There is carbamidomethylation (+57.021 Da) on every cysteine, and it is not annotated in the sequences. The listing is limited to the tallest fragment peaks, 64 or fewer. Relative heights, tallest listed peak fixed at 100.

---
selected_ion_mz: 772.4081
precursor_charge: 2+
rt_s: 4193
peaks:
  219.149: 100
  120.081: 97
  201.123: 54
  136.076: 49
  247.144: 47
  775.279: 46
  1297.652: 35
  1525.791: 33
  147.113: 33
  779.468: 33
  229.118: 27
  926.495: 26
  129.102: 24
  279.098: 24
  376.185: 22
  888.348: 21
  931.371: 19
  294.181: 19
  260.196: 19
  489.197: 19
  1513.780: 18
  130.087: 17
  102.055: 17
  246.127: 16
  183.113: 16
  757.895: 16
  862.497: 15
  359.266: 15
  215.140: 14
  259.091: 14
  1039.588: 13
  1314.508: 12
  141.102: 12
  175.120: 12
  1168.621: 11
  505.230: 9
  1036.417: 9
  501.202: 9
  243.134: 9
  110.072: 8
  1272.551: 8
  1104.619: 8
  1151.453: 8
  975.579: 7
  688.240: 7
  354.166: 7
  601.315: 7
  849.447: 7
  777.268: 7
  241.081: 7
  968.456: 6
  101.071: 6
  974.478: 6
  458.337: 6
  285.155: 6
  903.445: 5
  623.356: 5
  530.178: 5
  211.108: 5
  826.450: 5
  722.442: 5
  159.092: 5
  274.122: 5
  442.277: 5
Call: FVEELM[Oxidation]GTYVVLK [high]
Mods: oxidation on M6
Molecular formula: C72H114N14O21S
Calculated monoisotopic mass: 1542.8004 Da
Precursor error: +0.8 ppm
Intensity explained: 61%
Bond coverage: 10 of 12
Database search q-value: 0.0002
Ions assigned: 102.055 (imm(E)), 120.081 (imm(F)), 129.102 (y1-H2O), 130.087 (y1-NH3), 136.076 (imm(Y)), 147.113 (y1), 201.123 (VE-CO internal), 211.108 (VE-H2O internal), 215.140 (EL-CO internal), 219.149 (a2), 229.118 (VE internal), 241.081 (EE-H2O internal), 243.134 (EL internal), 247.144 (b2), 259.091 (EE internal), 260.196 (y2), 359.266 (y3), 376.185 (b3), 458.337 (y4), 505.230 (b4), 722.442 (y6), 779.468 (y7), 926.495 (y8), 1039.588 (y9), 1168.621 (y10), 1297.652 (y11)

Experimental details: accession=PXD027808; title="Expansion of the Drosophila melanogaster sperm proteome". organism=Drosophila melanogaster. Recorded for this sample: strain: w1118; material: sperm from seminal vesicles; time: 7 days old; medium: cornmeal medium. The proteins were cleaved with trypsin. Instrument used: Q Exactive.